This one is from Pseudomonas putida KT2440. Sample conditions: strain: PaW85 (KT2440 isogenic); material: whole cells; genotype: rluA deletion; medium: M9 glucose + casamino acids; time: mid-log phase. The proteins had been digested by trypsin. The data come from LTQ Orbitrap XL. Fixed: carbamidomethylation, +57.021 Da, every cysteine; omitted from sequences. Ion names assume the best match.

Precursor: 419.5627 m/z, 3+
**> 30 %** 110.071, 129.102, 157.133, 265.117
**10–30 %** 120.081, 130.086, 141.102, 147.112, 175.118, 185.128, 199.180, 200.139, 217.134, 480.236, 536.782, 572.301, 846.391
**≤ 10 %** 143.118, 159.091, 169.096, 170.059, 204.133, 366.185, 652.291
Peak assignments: 129.102 (y1-H2O); 130.086 (y1-NH3); 147.112 (y1); 157.133 (a2); 185.128 (b2); 366.185 (y6^2+); 480.236 (y8^2+); 536.782 (y9^2+); 572.301 (y10^2+); 846.391 (y7)
Proposed peptide: LALIDGNRCPK (confidence 99%)
Modified residues: only the fixed ones
Theoretical neutral mass: 1255.6707 Da
Cleavages seen: 6 of 10
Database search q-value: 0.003
Protein: Ribonuclease HII (rnhB, Q88MG6)
Residues: 106-116